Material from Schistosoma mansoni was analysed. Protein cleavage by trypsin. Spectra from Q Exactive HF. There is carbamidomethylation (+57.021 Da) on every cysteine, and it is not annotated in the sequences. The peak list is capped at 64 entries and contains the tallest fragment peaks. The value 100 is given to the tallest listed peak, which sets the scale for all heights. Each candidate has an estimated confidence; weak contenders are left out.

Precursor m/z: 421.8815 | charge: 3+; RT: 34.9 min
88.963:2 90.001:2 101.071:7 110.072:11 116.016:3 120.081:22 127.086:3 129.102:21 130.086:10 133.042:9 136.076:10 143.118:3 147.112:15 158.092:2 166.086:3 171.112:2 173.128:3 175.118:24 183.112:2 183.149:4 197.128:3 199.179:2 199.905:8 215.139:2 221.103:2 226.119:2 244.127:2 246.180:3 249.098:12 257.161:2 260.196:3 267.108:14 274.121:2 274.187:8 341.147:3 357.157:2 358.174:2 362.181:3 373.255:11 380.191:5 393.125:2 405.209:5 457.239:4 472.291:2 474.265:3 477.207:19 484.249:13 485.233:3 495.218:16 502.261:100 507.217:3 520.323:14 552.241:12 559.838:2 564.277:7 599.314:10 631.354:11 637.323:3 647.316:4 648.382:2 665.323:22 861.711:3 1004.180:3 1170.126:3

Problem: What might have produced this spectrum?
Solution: EHLDIGPPTER
ID confidence: 0.99

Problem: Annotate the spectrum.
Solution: imm H = 110.07 | IG-CO internal = 143.12 | y1-NH3 = 158.09 | IG internal = 171.11 | y1 = 175.12 | b2-H2O = 249.10 | b2 = 267.11 | b3-H2O = 362.18 | b3 = 380.19 | y3 = 405.21 | b4-H2O = 477.21 | y4-H2O = 484.25 | y4-NH3 = 485.23 | b4 = 495.22 | y4 = 502.26 | y5 = 599.31 | b6-H2O = 647.32 | b6 = 665.32
Probably mixed in: KDNVCQFVVR (3+, m/z 422.22): b2 = 244.13 | y2 = 274.19 | b3 = 358.17 | y3 = 373.26 | b4 = 457.24 | y4 = 520.32 | y5 = 648.38